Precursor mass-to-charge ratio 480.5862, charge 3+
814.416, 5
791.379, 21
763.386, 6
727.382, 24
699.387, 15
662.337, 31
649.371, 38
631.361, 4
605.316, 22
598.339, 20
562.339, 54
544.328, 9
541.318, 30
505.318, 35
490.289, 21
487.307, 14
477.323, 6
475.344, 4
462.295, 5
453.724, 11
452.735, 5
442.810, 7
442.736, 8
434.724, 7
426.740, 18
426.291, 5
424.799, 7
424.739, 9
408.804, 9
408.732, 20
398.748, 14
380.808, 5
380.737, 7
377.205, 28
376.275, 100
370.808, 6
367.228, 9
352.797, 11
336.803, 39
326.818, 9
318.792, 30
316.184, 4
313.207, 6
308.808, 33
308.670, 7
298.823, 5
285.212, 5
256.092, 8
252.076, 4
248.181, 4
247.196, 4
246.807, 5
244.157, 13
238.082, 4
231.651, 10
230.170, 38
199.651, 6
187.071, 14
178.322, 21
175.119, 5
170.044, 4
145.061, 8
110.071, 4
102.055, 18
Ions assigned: 102.055 Imm-E | 145.061 int SG | 187.071 int GE | 230.170 cleaved tag | 244.157 y2-H2O(2+) | 316.184 y4-H2O(2+) | 376.275 y1 | 377.205 b1 | 426.291 b2-CH4SO | 462.295 a2 | 487.307 y2-H2O | 490.289 b2 | 505.318 y2 | 541.318 b3-CH4SO | 544.328 y3-H2O | 562.339 y3 | 598.339 b4-CH4SO | 605.316 b3 | 631.361 y4-H2O | 649.371 y4 | 662.337 b4 | 727.382 b5-CH4SO | 763.386 a5 | 791.379 b5 | 814.416 b6-CH4SO
Interpretation: (+229.16)-M(+15.99)IDGESGEK(+229.16) [99%]
Share of listed intensity explained: 59%; Bonds covered: 8 of 8; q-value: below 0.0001; Precursor neutral mass: 1438.737 Da

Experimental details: This sample is of Mus musculus origin. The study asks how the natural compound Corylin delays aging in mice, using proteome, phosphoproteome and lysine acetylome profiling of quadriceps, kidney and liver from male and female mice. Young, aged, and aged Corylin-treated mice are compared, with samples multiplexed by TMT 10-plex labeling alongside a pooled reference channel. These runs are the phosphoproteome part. Conditions of this sample: strain: C57BL/6J; material: quadriceps muscle; extract: TiO2 phosphopeptide enrichment (acetyl-lysine flow-through); sex: female; mixed groups: young, aged, aged + Corylin, pooled reference. The protein sample was treated with trypsin for digestion. Mass spectrometer: Orbitrap Fusion Lumos.